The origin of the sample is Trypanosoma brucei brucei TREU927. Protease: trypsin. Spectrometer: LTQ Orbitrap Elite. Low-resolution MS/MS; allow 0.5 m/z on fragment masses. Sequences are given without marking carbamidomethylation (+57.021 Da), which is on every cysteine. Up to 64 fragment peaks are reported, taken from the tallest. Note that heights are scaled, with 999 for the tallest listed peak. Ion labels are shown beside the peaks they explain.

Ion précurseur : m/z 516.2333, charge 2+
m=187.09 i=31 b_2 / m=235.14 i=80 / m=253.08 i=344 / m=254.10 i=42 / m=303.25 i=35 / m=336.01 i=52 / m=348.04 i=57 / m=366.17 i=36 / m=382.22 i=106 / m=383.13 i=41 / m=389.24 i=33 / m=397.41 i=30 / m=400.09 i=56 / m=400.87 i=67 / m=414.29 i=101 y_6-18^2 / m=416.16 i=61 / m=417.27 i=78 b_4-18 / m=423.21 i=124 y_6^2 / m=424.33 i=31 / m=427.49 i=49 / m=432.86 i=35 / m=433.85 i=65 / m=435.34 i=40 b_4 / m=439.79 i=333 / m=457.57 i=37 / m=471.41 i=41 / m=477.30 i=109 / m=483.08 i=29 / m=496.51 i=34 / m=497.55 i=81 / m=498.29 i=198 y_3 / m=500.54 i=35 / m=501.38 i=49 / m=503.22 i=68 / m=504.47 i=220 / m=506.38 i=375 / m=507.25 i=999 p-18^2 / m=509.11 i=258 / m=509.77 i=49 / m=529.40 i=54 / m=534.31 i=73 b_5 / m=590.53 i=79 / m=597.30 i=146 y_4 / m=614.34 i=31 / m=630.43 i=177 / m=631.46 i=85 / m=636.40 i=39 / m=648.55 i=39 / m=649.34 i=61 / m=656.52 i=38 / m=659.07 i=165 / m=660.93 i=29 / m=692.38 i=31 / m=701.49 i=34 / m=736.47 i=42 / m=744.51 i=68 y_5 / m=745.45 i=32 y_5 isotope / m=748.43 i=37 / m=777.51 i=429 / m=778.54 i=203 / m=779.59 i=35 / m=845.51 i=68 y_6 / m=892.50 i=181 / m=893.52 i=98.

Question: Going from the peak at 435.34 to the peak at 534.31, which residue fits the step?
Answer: The gap equals 98.97 and corresponds to valine (V), which has a residue mass of 99.07.

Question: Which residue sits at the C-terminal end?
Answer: Arginine, written R.

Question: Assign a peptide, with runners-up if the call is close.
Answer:
1. GETFVCYR - 0.95

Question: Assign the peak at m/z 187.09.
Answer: The peak at m/z 187.09 is the ion b_2, which here means the first 2 residues (GE), charge 1+.